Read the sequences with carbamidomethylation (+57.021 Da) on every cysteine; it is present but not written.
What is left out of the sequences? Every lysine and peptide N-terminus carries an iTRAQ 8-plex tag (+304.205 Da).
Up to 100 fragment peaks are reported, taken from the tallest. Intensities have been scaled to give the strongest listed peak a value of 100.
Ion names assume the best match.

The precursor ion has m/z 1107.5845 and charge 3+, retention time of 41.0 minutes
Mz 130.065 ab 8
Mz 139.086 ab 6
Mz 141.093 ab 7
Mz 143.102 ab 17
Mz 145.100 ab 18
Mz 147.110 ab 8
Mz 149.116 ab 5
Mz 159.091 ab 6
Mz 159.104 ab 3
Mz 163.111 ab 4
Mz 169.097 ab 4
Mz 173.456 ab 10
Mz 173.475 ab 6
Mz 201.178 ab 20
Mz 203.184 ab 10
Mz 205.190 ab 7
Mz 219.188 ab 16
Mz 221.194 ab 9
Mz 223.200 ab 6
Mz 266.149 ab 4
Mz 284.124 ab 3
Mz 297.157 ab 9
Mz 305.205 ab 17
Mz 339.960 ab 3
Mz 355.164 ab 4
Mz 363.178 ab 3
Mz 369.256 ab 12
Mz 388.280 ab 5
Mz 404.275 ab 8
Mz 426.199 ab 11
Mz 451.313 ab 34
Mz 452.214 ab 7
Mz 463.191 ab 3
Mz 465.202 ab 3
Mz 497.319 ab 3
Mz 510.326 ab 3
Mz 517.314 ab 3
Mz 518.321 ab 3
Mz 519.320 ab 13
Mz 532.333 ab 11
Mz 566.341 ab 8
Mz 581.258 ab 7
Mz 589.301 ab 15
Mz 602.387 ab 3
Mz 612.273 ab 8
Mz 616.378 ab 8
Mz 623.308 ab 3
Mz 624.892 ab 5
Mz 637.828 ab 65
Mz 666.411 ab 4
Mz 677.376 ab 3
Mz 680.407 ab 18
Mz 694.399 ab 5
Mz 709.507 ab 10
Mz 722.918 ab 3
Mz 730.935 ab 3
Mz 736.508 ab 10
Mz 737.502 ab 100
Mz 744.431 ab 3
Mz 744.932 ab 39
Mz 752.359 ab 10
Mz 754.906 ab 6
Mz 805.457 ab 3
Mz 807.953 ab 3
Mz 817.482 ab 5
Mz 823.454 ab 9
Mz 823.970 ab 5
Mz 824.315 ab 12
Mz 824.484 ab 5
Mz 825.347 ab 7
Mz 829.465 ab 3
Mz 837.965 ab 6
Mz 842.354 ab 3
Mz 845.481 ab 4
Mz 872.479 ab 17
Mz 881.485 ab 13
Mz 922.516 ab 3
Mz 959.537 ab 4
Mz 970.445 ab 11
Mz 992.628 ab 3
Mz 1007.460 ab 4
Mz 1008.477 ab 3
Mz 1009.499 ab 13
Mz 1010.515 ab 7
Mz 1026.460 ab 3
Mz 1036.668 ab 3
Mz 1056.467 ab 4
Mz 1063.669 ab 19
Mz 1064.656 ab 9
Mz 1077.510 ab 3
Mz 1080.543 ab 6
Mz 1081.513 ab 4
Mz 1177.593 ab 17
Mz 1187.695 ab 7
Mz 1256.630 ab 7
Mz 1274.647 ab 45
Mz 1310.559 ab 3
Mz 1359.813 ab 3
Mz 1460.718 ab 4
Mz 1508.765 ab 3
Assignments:
y1 +K 451.313
y2 +D 566.341
y3 +Q 694.399
y4 +E 823.454
y6 +GE 1009.499
y7 +A 1080.543
y8 +P 1177.593
y8^2 589.301
y9 +P 1274.647
y9^2 637.828
y11 +GE 1460.718
b1 +K 737.502
b1^2 369.256
b4 +PGT 992.628
b5 +A 1063.669
b5^2 532.333
b7^2 +PA 616.378
b8 +Q 1359.813
b8^2 680.407
b9^2 +E 744.932
b10^2 +W 837.965
b11^2 +S 881.485
b13^2 +VG 959.537
y3-NH3 677.376
y9-H2O 1256.630
b10-NH3^2 829.465
b11-H2O^2 872.479
b12-NH3^2 922.516
a1 709.507
internal-AP 169.097
internal-PPA 266.149
internal-GEP 284.124
internal-PAQE 426.199
internal-PPAGE 452.214
internal-PAQEW 612.273
imm(W) 159.091
First choice: KPGTAPAQEWSVGEPPAGEEQDK 99%
PTMs: only the fixed ones | Molecular formula: C125[13C]21H230N37[15N]3O47 | Matched intensity: 57% | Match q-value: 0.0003 | Observed mass: 3319.732 Da

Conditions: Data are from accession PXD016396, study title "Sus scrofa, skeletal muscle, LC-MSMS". Species of origin: Sus scrofa domesticus. Muscle lysed in SDS/urea buffer with PMSF, reduced with TCEP, alkylated with iodoacetamide, trypsin digested, iTRAQ 8-plex labelled, pooled and fractionated; nano-LC-MS/MS on an Orbitrap instrument. The sample: run type: fraction series; strain: Duroc x Landrace x Large White crossbred; material: longissimus dorsi skeletal muscle; multiplexed diets: control (1.31% lysine), lysine deficiency (0.83% lysine), lysine rescue, pooled reference; fraction: 8. Cleavage enzyme: trypsin. Acquisition: HCD on Orbitrap Fusion.